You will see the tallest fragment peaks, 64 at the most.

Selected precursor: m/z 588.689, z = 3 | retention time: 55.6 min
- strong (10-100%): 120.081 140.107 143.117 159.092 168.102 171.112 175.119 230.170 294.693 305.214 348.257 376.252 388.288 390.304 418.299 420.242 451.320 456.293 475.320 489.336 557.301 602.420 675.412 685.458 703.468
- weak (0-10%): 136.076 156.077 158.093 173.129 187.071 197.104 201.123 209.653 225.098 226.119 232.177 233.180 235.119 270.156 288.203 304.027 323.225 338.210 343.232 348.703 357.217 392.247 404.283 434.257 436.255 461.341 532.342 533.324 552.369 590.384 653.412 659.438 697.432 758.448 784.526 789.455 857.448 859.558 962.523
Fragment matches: 451.320 is y1 | 294.693 is y2++ | 675.412 is y3 | 338.210 is y3++ | 962.523 is y6 | 376.252 is b1 | 489.336 is b2 | 602.420 is b3 | 703.468 is b4 | 859.558 is b6 | 758.448 is y4-H2O | 685.458 is b4-H2O | 784.526 is b5-H2O | 348.257 is a1 | 461.341 is a2 | 305.214 is whole tag
First choice: [+304.2071]-AILTVGETSHK[+304.2071]
Probability correct: 99%
Formula: C66[13C]14H136N16[15N]4O23
Theoretical neutral mass: 1763.0438 Da
Explained intensity: 42%
Bond coverage: 9 of 10
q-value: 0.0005
From protein: Extended synaptotagmin-1 (Esyt1, Q9Z1X1)
Location: 812-822
Organism: Rattus norvegicus
Observed mass: 1763.045 Da
Specificity: one end was not made by the enzyme

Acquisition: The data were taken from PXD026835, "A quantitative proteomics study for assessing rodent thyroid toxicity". This sample is of Rattus norvegicus origin. Sample details: strain: Wistar (RjHan:WI), male; material: liver; fraction: 1. The proteins underwent trypsin digestion. Instrument = Q Exactive HF; fragmentation = HCD.